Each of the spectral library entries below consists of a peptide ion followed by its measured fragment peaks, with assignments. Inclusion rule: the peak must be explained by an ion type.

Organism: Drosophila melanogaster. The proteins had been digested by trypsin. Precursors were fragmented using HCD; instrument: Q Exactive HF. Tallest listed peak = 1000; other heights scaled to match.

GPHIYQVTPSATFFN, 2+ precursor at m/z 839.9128
<pre>
(120.081 1000) "imm F"
(133.060 280) "y1"
(136.075 167) "imm Y"
(256.128 124) "internal PSA"
(263.103 282) "y2-NH3"
(267.150 154) "internal FF-CO"
(280.129 628) "y2"
(295.144 170) "internal FF"
(405.224 149) "b4"
(617.814 151) "b12-H2O^2"
(626.820 178) "b12^2"
(691.354 187) "b13-H2O^2"
(783.364 190) "y7"
(795.410 552) "b7"
(878.448 243) "b8-H2O"
(896.460 920) "b8"
(1151.580 256) "b11"
(1234.610 359) "b12-H2O"
(1252.624 274) "b12"
</pre>
Conf.: 99%

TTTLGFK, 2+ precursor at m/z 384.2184
<pre>
(74.061 1000) "a1"
(84.081 210) "imm K-NH3"
(86.097 251) "imm L/I"
(120.081 172) "imm F"
(129.102 233) "y1-H2O"
(130.087 792) "y1-NH3"
(147.113 342) "y1"
(175.108 860) "a2"
(185.093 188) "b2-H2O"
(187.145 123) "internal TL-CO"
(203.104 453) "b2"
(215.140 117) "internal TL"
(272.160 142) "internal TLG"
(286.142 81) "b3-H2O"
(294.182 153) "y2"
(351.203 646) "y3"
(464.288 354) "y4"
(565.334 857) "y5"
(666.382 221) "y6"
</pre>
Conf.: 99%

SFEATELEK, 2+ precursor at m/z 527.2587
<pre>
(84.045 63) "imm E-H2O"
(84.081 62) "imm K-NH3"
(86.097 351) "imm L/I"
(120.081 160) "imm F"
(130.087 69) "y1-NH3"
(147.113 146) "y1"
(207.113 1000) "a2"
(231.098 50) "internal TE"
(235.108 192) "b2"
(276.159 82) "y2"
(389.242 56) "y3"
(619.329 112) "y5"
(690.367 260) "y6"
(801.407 88) "y7-H2O"
(819.413 400) "y7"
</pre>
Conf.: 99%

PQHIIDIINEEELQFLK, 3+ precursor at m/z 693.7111
<pre>
(147.113 119) "y1"
(199.181 77) "internal II-CO"
(216.099 46) "internal NE-CO"
(226.082 42) "internal NE-H2O"
(226.118 38) "b2"
(227.175 58) "internal II"
(228.135 65) "internal IN"
(242.150 44) "internal LQ"
(244.093 125) "internal NE"
(251.150 44) "internal HI"
(260.197 92) "y2"
(342.204 44) "internal IID"
(352.690 395) "b6^2"
(363.177 247) "b3"
(371.196 39) "internal ELQ"
(373.136 53) "internal NEE"
(389.218 46) "internal LQF"
(407.265 229) "y3"
(409.232 60) "b7^2"
(448.269 42) "a4"
(476.263 276) "b4"
(479.261 125) "internal HIID"
(502.176 43) "internal NEEE"
(517.311 40) "y4-H2O"
(518.297 90) "y4-NH3"
(535.322 136) "y4"
(589.347 224) "b5"
(648.408 275) "y5"
(686.363 111) "b6-H2O"
(704.374 1000) "b6"
(759.441 58) "y6-H2O"
(777.454 309) "y6"
(789.466 118) "a7"
(817.458 968) "b7"
(888.477 74) "y7-H2O"
(906.497 423) "y7"
(930.542 201) "b8"
(1017.518 50) "y8-H2O"
(1018.513 55) "y8-NH3"
(1035.533 268) "y8"
(1044.576 60) "b9"
(1131.577 37) "y9-H2O"
(1132.551 211) "y9-NH3"
(1149.581 594) "y9"
(1245.632 64) "y10-NH3"
(1262.670 86) "y10"
</pre>
Conf.: 99%

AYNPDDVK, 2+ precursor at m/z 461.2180
<pre>
(70.066 201) "imm P"
(72.082 136) "imm V"
(84.082 119) "imm K-NH3"
(87.056 143) "imm N"
(129.103 208) "y1-H2O"
(130.087 93) "y1-NH3"
(136.076 710) "imm Y"
(147.113 226) "y1"
(207.113 1000) "a2"
(235.109 261) "b2"
(246.182 157) "y2"
(278.116 118) "internal YN"
(328.115 146) "internal PDD"
(361.211 107) "y3"
(427.187 88) "internal PDDV"
(442.160 116) "internal NPDD"
(476.233 48) "y4"
(573.287 494) "y5"
(670.311 88) "y6-NH3"
(687.336 259) "y6"
</pre>
Conf.: 99%

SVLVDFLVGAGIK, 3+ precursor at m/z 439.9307
<pre>
(120.081 338) "imm F"
(129.103 119) "y1-H2O"
(130.087 86) "y1-NH3"
(147.113 205) "y1"
(159.113 761) "y3^2"
(185.165 317) "internal VL-CO"
(186.088 76) "internal GAG"
(187.108 270) "b2"
(213.160 152) "internal VL"
(215.103 32) "internal VD"
(233.164 36) "internal FL-CO"
(235.109 41) "internal DF-CO"
(260.196 58) "y2"
(261.159 48) "internal FL"
(263.104 75) "internal DF"
(282.182 80) "b3-H2O"
(285.155 111) "internal VGAG"
(299.172 105) "internal GAGI"
(300.193 158) "b3"
(317.219 187) "y3"
(328.187 283) "internal LVD"
(362.171 53) "internal VDF"
(370.245 151) "y4-H2O"
(376.189 74) "internal DFL"
(381.251 39) "b4-H2O"
(388.258 123) "y4"
(399.259 56) "b4"
(445.277 1000) "y5"
(475.256 66) "internal LVDF"
(496.278 99) "b5-H2O"
(514.290 127) "b5"
(544.349 867) "y6"
(633.360 45) "a6"
(643.345 73) "b6-H2O"
(657.441 115) "y7"
(661.355 89) "b6"
(804.494 74) "y8"
(919.527 230) "y9"
(1018.577 38) "y10"
</pre>
Conf.: 99%